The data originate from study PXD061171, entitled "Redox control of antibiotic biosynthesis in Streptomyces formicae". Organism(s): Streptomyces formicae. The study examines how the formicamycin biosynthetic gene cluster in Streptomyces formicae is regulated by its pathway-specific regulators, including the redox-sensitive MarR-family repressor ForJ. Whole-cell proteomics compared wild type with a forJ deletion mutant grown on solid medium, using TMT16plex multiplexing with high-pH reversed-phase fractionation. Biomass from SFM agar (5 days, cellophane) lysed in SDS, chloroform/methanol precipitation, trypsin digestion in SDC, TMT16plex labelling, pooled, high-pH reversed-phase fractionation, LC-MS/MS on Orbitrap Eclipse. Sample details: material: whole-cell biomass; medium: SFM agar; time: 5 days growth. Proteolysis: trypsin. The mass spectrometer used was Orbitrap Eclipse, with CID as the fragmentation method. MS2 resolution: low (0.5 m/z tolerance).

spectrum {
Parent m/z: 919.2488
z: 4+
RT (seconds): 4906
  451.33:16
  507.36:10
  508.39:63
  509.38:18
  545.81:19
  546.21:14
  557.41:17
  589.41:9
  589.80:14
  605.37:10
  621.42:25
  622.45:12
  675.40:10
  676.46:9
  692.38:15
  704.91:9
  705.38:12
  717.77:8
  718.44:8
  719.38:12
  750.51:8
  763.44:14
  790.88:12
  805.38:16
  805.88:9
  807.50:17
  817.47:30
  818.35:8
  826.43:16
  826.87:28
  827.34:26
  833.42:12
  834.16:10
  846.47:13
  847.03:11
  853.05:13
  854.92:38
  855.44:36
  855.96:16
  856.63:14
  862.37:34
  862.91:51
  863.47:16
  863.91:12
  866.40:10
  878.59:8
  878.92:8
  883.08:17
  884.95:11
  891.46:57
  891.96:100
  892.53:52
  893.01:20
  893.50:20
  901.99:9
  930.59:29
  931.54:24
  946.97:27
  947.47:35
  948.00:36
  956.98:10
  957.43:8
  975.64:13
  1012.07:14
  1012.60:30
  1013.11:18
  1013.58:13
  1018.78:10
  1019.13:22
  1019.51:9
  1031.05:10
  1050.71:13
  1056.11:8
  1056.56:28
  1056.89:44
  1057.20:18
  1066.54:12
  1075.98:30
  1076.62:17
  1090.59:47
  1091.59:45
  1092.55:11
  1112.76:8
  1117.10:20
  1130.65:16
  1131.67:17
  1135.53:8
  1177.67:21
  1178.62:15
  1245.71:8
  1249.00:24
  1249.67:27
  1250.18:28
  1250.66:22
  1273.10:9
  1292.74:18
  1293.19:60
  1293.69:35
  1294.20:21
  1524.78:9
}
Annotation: y1 +K[+304.2071] 451.33; y2 +G 508.39; y3 +L 621.42; y4 +E 750.51; y5 +G 807.50; y6 +A 878.59; y8 +PD 1090.59; y9 +S 1177.67; y11++ +DK[+304.2071] 862.91; y12++ +G 891.46; y15++ +GLA 1012.07; y17++ +GA 1075.98; b4 718.44; b5 +V 817.47; b6 +I 930.59; b8 +TV 1130.65; b9 +D 1245.71; b14++ 854.92; b16++ +LA 947.47; b20++ 1292.74; b8-H2O 1112.76; b17++ or y7-H2O 975.64; y2 13C 509.38; y3 13C 622.45; b5 13C 818.35; y9 13C 1178.62
Possible sequences:
1. [+304.2071]-VENAVITVDYN[+0.9840]GAGLAGDK[+304.2071]SPDAGELGK[+304.2071] - good, 95%
Mods: a TMTpro tag on the N-terminus, deamidation on N11, a TMTpro tag on K19 and a TMTpro tag on K28; Theoretical neutral mass: 3672.9668 Da; Mass error: -0.2 ppm; Matched intensity: 30%; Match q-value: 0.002; From protein: Secreted protein (KY5_4572c, A0A291QCS6); Location: 204-231; Protein's organism: Streptomyces formicae; Precursor neutral mass: 3672.966 Da; Residues the ladder does not order: V1-A4, T7-V8, Y10-N11, G12-A13, L15-A16, D18-K19, P21-D22